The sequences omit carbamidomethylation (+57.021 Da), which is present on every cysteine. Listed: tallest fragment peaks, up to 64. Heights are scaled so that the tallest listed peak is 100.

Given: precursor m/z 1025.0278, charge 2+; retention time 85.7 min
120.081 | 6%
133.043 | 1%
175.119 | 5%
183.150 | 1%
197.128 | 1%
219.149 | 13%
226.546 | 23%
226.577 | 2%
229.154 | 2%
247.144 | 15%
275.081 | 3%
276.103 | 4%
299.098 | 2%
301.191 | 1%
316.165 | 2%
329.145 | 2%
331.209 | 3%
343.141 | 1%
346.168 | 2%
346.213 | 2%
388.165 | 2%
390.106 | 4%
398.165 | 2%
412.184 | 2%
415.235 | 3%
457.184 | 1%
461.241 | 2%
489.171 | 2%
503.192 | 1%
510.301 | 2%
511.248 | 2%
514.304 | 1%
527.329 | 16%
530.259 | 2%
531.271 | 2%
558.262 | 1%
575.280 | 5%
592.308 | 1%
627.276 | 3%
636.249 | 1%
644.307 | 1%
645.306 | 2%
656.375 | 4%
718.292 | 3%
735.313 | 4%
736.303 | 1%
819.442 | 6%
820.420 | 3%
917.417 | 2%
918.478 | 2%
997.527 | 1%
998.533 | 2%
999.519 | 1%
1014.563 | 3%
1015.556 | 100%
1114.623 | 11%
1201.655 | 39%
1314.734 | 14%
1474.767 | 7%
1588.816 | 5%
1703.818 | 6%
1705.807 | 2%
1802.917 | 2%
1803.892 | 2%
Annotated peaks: 175.12: y1, 331.21: y3, 527.33: y5, 656.38: y6, 819.44: y7, 1015.56: y9, 1114.62: y10, 1201.66: y11, 1314.73: y12, 1474.77: y13, 1588.82: y14, 1703.82: y15, 1802.92: y16, 247.14: b2, 346.21: b3, 461.24: b4, 575.28: b5, 735.31: b6, 510.30: y5-NH3, 998.53: y9-NH3, 558.26: b5-NH3, 718.29: b6-NH3, 917.42: b8-H2O, 219.15: a2, 197.13: internal VP, 275.08: internal NC, 329.15: internal VDN, 388.17: internal NCI, 390.11: internal DNC, 503.19: internal DNCI, 120.08: imm(F), 133.04: imm(C(cam))
Best candidate: FVVDNCISVPVYQ(+0.98)PVGVR (confident, 99%)
Modified residues: deamidation on Q13
Chemical formula: C93H145N23O27S
Precursor error: +0.5 ppm
Matched intensity: 78%
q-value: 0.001
From protein: ABC-type dipeptide transport system, periplasmic component (Ferpe_0761, H9UBI5)
Protein positions: 571-588
Species: Fervidobacterium pennivorans
Residues whose order the peaks leave open: F1-V2, P10-V11, P14-V15, G16-V17

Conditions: In terms of species, the sample is from Fervidobacterium pennivorans DSM 9078. The sample: strain: DSM 9078; genome: CP003260. Proteolysis was carried out with trypsin. Tandem mass spectra were obtained on Orbitrap Exploris 480.